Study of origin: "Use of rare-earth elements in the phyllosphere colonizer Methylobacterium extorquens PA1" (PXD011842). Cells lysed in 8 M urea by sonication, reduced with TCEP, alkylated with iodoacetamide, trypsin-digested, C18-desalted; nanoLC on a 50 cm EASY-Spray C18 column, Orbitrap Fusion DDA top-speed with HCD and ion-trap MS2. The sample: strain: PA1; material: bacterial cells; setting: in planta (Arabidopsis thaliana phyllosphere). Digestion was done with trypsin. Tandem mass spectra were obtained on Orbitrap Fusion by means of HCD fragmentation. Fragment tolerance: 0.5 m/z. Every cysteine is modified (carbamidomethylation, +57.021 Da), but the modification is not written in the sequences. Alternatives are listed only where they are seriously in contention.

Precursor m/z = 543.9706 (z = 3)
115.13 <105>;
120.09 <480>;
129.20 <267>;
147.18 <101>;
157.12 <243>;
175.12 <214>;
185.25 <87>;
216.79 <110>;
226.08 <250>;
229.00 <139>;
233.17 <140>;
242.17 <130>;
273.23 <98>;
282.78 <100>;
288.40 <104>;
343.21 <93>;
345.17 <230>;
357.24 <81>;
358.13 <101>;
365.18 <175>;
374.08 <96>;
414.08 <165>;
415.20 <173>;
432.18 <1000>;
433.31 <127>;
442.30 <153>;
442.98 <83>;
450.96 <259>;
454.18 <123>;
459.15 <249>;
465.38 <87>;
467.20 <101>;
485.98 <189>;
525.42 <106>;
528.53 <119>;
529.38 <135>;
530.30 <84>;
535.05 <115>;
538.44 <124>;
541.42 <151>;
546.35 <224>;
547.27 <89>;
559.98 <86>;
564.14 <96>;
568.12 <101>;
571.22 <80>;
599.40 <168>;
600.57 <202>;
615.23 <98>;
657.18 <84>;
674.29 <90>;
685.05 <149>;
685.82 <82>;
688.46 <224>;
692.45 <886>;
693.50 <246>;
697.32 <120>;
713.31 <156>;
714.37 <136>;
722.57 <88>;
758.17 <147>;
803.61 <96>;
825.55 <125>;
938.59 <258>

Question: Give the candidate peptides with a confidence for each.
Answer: IKDIEGGPQFLSGLR 0.99

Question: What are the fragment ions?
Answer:
- 120.09: Imm-F
- 157.12: y1-H2O
- 175.12: y1
- 216.79: y4^2
- 242.17: b2
- 345.17: y3
- 357.24: b3 or b7^2
- 415.20: y4-NH3
- 432.18: y4
- 433.31: y4 iso1
- 599.40: b5
- 692.45: y6
- 693.50: y6 iso1
- 713.31: b7
- 938.59: b9

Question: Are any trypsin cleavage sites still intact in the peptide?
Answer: missed=1; after K2.